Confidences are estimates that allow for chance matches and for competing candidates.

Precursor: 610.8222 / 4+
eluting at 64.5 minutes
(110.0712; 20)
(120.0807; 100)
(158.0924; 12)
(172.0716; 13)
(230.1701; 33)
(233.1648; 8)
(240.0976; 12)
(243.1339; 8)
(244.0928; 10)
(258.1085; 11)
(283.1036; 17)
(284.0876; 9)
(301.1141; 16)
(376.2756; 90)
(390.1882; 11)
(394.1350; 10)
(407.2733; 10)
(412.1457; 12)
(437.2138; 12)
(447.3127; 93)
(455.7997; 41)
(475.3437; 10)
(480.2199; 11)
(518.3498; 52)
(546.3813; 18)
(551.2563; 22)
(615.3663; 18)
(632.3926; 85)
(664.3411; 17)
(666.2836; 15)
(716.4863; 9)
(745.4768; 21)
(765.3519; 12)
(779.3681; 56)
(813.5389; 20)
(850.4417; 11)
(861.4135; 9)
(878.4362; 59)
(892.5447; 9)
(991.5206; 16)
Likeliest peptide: LGEHNIDVLEGNEQFINAAK(+229.16)
Probability: 0.99
Alternatives: -
Share of listed intensity explained: 82%
Backbone bonds with an ion: 12 of 19
Source protein: Trypsin (P00761)
Neutral mass: 2439.260 Da
Residues whose order the peaks leave open: L1-H4, E10-Q14
Assignments:
- 376.2756: y1
- 447.3127: y2
- 518.3498: y3
- 632.3926: y4
- 745.4768: y5
- 892.5447: y6
- 437.2138: b4
- 551.2563: b5
- 664.3411: b6
- 779.3681: b7
- 390.1882: b7(2+)
- 878.4362: b8
- 991.5206: b9
- 615.3663: y4-17
- 861.4135: b8-17
- 850.4417: a8
- 172.0716: int(GN)
- 240.0976: int(EQ-18)
- 243.1339: int(LE)
- 244.0928: int(NE)
- 258.1085: int(EQ)
- 283.1036: int(EGN-18)
- 301.1141: int(EGN)
- 480.2199: int(HNID)
- 110.0712: imm. H
- 120.0807: imm. F
- 230.1701: intact tag

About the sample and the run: This sample is of Homo sapiens origin. Sample conditions: strain: HEK293; material: cell lysate; treatment: anti-myc co-immunoprecipitation (PMP22 bait); extract: anti-myc immunoprecipitate; method: TMT 6-plex, MudPIT LC-MS/MS. Protease used: trypsin. Fragmentation was carried out by HCD.